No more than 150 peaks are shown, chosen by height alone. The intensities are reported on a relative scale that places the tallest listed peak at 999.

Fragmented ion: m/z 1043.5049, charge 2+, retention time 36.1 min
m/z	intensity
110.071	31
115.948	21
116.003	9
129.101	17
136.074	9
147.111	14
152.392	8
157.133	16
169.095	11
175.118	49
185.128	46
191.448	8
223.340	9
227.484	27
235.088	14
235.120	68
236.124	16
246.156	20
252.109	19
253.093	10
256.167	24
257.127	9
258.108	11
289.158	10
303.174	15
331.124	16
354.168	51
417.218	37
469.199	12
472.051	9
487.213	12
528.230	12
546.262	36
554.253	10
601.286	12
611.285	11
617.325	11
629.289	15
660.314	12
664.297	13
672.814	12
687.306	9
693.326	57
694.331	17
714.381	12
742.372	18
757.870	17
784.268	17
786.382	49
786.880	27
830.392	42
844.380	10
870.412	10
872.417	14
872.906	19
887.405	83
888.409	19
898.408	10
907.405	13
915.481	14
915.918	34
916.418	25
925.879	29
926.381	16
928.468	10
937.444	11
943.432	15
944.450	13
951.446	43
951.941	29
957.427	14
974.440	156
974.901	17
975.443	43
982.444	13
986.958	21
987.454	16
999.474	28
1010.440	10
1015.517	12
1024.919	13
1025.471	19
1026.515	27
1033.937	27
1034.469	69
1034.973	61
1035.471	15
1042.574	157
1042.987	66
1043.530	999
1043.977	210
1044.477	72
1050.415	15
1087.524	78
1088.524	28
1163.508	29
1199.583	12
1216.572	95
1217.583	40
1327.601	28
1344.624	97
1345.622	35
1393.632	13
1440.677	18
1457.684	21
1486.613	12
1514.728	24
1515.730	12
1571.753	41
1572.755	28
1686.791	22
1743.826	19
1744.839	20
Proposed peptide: LAASGDGGLQELSGHFENQR
Certainty: 99%
Close rivals: none
Intensity explained: 41%; Bonds covered: 19 of 19; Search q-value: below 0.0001; From protein: Drebrin (DBN1, A0A3S5ZP47); Observed mass: 2084.995 Da; Order not shown by the fragments: none
Peak identities: y8 at 974.440, y11 at 1344.624, y10 at 1216.572, y7 at 887.405, y9 at 1087.524, y5 at 693.326, y14++ at 786.382, y1 at 175.118, b2 at 185.128, y18++ at 951.446, y8 isotope at 975.443, y6 at 830.392, y14 at 1571.753, y10 isotope at 1217.583, y3 at 417.218, y4 at 546.262, y11 isotope at 1345.622, y17++ at 915.918, immonium H at 110.071, y18++ isotope at 951.941, y14 isotope at 1572.755, y9 isotope at 1088.524, b11 at 999.474, y11-NH3 at 1327.601, y14++ isotope at 786.880, y17++ isotope at 916.418, b3 at 256.167, y13 at 1514.728, y15 at 1686.791, y19++ at 986.958, y16 isotope at 1744.839, y7 isotope at 888.409, y16 at 1743.826, b9 at 742.372, y12-NH3 at 1440.677, y5 isotope at 694.331, y13++ at 757.870, ASGD internal at 331.124, a2 at 157.133, y19++ isotope at 987.454, b8 at 629.289, y2 at 303.174, y16++ at 872.417, y8-NH3 at 957.427, b11-NH3 at 982.444, y17-NH3++ at 907.405, y11-NH3++ at 664.297, b13 at 1199.583, y11++ at 672.814, a9 at 714.381, y13 isotope at 1515.730, b8-H2O at 611.285, QE internal at 258.108, b7-H2O at 554.253

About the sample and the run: The biological material was derived from Bos taurus. Experimental condition: strain: Holstein; material: rumen epithelium. Peptides were produced with trypsin as the protease. Acquisition details: instrument Q Exactive HF, fragmentation HCD.